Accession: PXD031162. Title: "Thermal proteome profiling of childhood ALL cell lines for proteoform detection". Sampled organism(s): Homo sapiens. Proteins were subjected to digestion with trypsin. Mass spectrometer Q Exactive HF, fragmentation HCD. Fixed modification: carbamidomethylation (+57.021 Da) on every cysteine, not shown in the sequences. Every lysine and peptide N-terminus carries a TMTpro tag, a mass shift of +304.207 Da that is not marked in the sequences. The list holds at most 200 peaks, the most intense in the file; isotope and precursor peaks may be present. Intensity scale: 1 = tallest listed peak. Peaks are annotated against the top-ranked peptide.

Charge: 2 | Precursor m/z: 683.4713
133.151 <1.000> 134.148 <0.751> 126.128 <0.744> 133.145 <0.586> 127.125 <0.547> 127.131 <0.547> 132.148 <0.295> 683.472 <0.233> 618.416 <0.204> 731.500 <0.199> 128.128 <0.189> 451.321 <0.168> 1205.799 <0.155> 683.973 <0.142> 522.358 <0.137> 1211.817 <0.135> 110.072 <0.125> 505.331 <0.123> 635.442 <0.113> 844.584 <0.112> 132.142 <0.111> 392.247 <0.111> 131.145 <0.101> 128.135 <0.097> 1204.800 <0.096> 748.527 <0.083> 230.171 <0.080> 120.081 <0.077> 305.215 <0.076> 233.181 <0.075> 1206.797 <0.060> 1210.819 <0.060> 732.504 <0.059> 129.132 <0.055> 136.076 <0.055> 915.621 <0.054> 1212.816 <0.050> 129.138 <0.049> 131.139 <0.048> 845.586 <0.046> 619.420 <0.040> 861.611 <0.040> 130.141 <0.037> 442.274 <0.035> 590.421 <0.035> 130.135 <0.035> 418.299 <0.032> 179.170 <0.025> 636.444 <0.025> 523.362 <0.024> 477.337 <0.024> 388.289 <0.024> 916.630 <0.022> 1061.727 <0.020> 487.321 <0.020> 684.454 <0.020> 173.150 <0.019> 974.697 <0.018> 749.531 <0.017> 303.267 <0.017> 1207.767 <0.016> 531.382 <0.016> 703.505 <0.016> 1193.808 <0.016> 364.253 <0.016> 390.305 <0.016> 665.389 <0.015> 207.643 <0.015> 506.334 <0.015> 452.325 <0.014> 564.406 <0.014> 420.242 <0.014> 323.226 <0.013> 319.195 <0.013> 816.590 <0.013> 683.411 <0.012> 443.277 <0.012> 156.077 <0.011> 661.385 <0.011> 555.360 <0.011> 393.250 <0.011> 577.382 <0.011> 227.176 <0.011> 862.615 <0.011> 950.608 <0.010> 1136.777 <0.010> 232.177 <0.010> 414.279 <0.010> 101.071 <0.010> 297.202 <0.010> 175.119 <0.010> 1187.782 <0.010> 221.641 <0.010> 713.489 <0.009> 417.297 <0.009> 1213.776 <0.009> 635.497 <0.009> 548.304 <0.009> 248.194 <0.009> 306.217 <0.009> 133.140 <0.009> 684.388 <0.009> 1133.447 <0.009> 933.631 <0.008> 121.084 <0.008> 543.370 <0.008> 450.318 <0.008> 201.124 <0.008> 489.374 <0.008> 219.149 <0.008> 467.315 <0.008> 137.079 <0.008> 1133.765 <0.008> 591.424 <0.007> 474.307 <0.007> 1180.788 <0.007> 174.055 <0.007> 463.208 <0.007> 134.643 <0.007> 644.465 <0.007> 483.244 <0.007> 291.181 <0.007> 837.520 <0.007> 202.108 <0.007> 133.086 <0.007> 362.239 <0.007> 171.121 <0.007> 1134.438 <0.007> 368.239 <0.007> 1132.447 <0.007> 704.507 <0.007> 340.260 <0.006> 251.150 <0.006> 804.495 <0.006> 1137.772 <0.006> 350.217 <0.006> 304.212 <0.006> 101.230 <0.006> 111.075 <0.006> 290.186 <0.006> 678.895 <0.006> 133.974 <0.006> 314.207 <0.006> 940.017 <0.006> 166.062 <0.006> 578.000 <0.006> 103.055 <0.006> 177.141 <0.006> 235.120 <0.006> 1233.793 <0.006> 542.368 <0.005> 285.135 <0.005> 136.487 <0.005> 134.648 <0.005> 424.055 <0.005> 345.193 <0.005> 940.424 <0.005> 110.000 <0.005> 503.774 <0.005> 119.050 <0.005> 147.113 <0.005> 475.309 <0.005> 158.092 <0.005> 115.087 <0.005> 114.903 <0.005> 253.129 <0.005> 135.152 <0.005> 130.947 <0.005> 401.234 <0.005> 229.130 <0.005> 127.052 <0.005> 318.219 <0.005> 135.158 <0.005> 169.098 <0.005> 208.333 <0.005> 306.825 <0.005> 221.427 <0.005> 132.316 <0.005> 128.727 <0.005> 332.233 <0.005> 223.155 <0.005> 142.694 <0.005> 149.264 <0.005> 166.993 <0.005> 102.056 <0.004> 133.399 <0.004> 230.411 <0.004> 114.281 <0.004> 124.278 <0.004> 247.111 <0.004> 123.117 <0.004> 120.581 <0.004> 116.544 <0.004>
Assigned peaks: {"126.128": "reporter ion", "127.125": "reporter ion", "127.131": "reporter ion", "128.128": "reporter ion", "128.135": "reporter ion", "129.132": "reporter ion", "129.138": "reporter ion", "130.135": "reporter ion", "130.141": "reporter ion", "131.139": "reporter ion", "131.145": "reporter ion", "132.142": "reporter ion", "132.148": "reporter ion", "133.140": "reporter ion", "133.145": "reporter ion", "133.151": "reporter ion", "134.148": "reporter ion", "135.152": "reporter ion", "135.158": "reporter ion", "227.176": "internal-LL", "305.215": "tag ion", "306.217": "tag ion isotope", "340.260": "internal-LLL", "364.253": "a1", "392.247": "b1", "393.250": "b1 isotope", "451.321": "y1", "452.325": "y1 isotope", "477.337": "a2", "487.321": "b2-H2O", "505.331": "b2", "506.334": "b2 isotope", "522.358": "y2", "523.362": "y2 isotope", "590.421": "a3", "591.424": "a3 isotope", "618.416": "b3", "619.420": "b3 isotope", "635.442": "y3", "636.444": "y3 isotope", "683.472": "prec 2+", "683.973": "prec 2+ isotope", "703.505": "a4", "704.507": "a4 isotope", "713.489": "b4-H2O", "731.500": "b4", "732.504": "b4 isotope", "748.527": "y4", "749.531": "y4 isotope", "816.590": "a5", "844.584": "b5", "845.586": "b5 isotope", "861.611": "y5", "862.615": "y5 isotope", "915.621": "b6", "916.630": "b6 isotope", "974.697": "y6"}
Best hit: SLLLLAK
P(correct): 0.98
Mods: only the fixed ones
Elemental formula: C52[13C]14H118N10[15N]4O15
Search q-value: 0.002
Observed mass: 1364.928 Da